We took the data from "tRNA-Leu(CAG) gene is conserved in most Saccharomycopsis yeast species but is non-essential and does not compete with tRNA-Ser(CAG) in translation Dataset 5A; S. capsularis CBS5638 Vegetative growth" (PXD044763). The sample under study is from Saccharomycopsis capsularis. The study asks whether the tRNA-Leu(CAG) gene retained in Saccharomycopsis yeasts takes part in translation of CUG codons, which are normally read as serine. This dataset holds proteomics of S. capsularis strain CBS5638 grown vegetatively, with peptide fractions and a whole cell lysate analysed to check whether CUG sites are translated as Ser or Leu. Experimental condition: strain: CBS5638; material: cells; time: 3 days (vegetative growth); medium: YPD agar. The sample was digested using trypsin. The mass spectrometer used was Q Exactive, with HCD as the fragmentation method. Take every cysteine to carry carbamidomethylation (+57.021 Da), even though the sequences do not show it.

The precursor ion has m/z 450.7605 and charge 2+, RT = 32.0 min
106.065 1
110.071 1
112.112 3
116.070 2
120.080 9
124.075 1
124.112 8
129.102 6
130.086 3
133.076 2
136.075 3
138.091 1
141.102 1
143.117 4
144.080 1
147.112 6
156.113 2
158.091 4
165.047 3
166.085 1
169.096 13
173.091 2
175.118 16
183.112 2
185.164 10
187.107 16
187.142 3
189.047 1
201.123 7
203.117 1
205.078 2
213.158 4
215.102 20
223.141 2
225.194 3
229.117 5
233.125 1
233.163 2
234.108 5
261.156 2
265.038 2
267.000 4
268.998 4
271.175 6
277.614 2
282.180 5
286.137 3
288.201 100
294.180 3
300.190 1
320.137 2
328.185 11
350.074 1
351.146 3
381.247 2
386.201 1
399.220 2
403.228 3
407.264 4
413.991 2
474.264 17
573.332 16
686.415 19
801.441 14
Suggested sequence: VDLVADIR
Assignment confidence: secure, 99%
Modifications: none | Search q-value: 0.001 | Observed mass: 899.506 Da
Identified fragments: 158.091 -> y1-NH3 | 175.118 -> y1 | 185.164 -> int LV-CO | 187.107 -> a2 | 201.123 -> int DL-CO | 213.158 -> int LV | 215.102 -> b2 | 229.117 -> int DL | 271.175 -> y2-NH3 | 286.137 -> int VAD | 288.201 -> y2 | 300.190 -> a3 | 328.185 -> b3 | 386.201 -> y3-NH3 | 399.220 -> int DLVA | 403.228 -> y3 | 474.264 -> y4 | 573.332 -> y5 | 686.415 -> y6 | 801.441 -> y7